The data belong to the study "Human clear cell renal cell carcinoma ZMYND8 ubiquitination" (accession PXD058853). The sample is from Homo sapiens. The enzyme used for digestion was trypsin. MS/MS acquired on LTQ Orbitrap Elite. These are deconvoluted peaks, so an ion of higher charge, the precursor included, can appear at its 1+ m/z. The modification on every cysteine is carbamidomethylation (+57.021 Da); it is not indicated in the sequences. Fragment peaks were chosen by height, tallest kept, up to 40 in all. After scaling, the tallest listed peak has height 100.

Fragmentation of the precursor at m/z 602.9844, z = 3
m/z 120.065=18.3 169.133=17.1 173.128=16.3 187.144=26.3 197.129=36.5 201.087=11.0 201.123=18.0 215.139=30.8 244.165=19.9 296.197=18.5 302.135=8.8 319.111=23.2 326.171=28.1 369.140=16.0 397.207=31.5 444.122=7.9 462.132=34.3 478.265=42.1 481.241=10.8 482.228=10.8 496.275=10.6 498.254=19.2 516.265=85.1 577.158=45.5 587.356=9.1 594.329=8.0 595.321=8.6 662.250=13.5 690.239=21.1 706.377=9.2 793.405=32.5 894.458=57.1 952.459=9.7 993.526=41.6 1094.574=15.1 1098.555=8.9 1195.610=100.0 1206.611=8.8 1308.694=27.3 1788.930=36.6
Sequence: QGAEIIPSGTEHPVFPK (probable, 90%)
Mass error: +0.1 ppm; From protein: FMR1-interacting protein NUFIP2 (NUFIP2, Q7Z417); Location: 547-563; Species: Homo sapiens; Neutral mass: 1805.931 Da; Order not shown by the fragments: Q1-I5, S8-H12, P13-F15, P16-K17
Fragment annotation:
244.17	y(2)
369.14	b(4)-NH3
481.24	b(5)-H2O
482.23	b(5)-NH3
587.36	y(5)
594.33	b(6)-H2O
1098.56	y(10)
1195.61	y(11)
1308.69	y(12)